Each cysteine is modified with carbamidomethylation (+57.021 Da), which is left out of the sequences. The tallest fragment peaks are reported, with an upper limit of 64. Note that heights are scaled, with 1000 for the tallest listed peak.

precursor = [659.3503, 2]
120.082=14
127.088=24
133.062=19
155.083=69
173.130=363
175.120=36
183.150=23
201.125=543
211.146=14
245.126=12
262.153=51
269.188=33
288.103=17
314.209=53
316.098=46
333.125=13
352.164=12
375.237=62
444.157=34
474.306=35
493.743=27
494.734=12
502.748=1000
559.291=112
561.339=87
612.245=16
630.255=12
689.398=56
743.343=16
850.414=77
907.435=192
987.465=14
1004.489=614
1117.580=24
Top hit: SLLPGCQ[Deamidated]SVISR (firm)
Mods: deamidation on Q7 | Calculated monoisotopic mass: 1316.6758 Da | Error: +7.7 ppm | Cleavages seen: 9 of 11 | Protein: Persulfide dioxygenase ETHE1, mitochondrial (ETHE1, O95571) | Position in protein: 93-104 | Organism: Homo sapiens | Observed mass: 1316.686 Da | Residues whose order the peaks leave open: S1-L2, C6-Q7
Identified fragments: {"int(PG-CO)": 127.088, "int(PG)": 155.083, "a2": 173.130, "y1": 175.120, "int(LP-CO)": 183.150, "b2": 201.125, "int(LP)": 211.146, "y2-NH3": 245.126, "y2": 262.153, "b3": 314.209, "y3": 375.237, "int(PGCQ[Deamidated])": 444.157, "y4": 474.306, "y9-H2O 2+": 493.743, "y9 2+": 502.748, "y10 2+": 559.291, "y5": 561.339, "int(PGCQ[Deamidated]SV)": 630.255, "y7": 850.414, "y8": 907.435, "y9-NH3": 987.465, "y9": 1004.489, "y10": 1117.580}

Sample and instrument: Sample organism: Homo sapiens. The sample: method: Q Exactive, LC-MS/MS. Protease: trypsin. The data were collected using HCD fragmentation.